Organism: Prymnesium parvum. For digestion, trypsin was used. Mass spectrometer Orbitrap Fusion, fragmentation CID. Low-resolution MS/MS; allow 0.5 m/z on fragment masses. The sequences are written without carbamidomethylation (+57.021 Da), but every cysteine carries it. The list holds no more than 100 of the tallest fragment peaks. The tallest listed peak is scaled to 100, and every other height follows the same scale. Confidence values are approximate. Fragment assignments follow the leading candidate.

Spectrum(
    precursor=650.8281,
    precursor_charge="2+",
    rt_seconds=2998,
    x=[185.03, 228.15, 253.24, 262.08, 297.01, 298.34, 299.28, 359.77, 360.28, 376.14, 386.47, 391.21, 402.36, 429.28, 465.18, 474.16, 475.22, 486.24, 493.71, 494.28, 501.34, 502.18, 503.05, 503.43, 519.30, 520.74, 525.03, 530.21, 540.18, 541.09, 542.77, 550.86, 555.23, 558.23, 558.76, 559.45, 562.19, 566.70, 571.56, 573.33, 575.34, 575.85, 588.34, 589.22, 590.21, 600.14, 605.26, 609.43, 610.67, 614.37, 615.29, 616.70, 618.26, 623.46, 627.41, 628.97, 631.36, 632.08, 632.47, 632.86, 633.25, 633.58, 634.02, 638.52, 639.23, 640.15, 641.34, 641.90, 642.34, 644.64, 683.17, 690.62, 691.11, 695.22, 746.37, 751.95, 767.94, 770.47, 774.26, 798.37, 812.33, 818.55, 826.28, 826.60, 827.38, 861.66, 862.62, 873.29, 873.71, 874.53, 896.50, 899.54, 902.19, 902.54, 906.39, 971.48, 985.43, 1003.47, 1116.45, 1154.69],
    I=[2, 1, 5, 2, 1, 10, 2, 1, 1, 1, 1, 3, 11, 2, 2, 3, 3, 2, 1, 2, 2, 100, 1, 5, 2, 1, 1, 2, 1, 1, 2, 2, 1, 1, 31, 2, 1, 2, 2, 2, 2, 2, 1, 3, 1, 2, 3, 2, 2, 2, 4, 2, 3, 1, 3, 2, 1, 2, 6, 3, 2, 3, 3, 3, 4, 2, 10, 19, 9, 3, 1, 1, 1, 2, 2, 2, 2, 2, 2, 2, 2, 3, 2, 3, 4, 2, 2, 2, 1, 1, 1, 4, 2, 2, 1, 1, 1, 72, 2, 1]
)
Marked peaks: y4 at 402.36, y5 +T at 503.43, y9 at 1003.47, y9 2+ at 502.18, y10 2+ +L at 558.76, b3 +ALL at 298.34, b8 at 899.54, precursor-H2O 2+ at 641.90
Putative peptide: ALLPCQDTPSAK
ID confidence: confident
Modifications: only the fixed ones
Calculated monoisotopic mass: 1299.6493 Da
Precursor error: -5.9 ppm
Share of listed intensity explained: 56%
Backbone bonds with an ion: 4 of 11
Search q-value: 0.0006
From protein: Peptidase M1 leukotriene A4 hydrolase/aminopeptidase C-terminal domain-containing protein (AB1Y20_018001, A0AB34JNL5)
Position in protein: 146-157
Organism: Prymnesium parvum
Precursor neutral mass: 1299.642 Da
Stretches of unproven order: A1-L2, P4-D7, P9-K12